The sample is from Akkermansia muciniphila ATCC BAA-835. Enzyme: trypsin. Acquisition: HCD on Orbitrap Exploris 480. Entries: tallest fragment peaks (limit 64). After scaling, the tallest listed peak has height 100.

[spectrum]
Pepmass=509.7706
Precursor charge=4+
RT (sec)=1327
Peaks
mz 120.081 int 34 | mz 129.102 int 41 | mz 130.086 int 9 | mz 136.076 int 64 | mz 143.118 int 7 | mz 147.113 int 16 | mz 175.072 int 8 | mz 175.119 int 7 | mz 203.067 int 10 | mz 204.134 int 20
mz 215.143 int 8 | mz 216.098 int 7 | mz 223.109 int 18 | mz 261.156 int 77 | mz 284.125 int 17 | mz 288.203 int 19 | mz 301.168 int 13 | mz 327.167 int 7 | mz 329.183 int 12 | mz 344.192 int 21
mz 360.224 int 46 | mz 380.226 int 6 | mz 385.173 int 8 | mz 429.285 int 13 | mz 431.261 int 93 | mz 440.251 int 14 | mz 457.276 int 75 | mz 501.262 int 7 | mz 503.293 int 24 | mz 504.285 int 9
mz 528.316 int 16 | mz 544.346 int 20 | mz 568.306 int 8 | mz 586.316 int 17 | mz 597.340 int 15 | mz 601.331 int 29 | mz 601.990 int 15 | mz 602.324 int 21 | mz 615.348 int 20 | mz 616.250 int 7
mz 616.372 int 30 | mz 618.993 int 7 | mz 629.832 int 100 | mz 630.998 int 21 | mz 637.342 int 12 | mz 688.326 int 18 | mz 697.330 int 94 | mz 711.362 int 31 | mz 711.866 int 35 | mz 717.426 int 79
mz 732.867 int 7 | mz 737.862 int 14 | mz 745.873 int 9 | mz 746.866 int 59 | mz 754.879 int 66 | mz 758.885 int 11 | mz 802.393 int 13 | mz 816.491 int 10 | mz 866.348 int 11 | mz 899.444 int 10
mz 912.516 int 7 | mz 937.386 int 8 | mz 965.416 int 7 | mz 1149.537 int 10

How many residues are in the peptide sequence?
The peptide has 20 residues.

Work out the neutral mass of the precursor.
2035.053 Da, i.e. (m/z − 1.00728) × 4.

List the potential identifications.
KTNIASYSCRPGDVIAVGGK
Confidence: 99%

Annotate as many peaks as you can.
{"y1-18": 129.102, "y1-17": 130.086, "imm Y": 136.076, "y1": 147.113, "y2": 204.134, "internal TN": 216.098, "y3": 261.156, "b3-17": 327.167, "internal TNI": 329.183, "b3": 344.192, "y4": 360.224, "a4": 429.285, "y5": 431.261, "b4-17": 440.251, "b4": 457.276, "b5": 528.316, "y6": 544.346, "y12^2+": 586.316, "b6-18": 597.340, "b6": 615.348, "y13^2+": 629.832, "b13-18^2+": 688.326, "b13^2+": 697.330, "y14^2+": 711.362, "y14^2+ M+1": 711.866, "b14-18^2+": 737.862, "y15-18^2+": 745.873, "b14^2+": 746.866, "y15^2+": 754.879, "y10": 912.516}

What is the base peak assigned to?
The peak at m/z 629.832 comes from y13^2+, that is, the last 13 residues (SCRPGDVIAVGGK), charge 2+.

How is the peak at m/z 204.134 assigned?
m/z 204.134, ion y2, the last 2 residues (GK), charge 1+.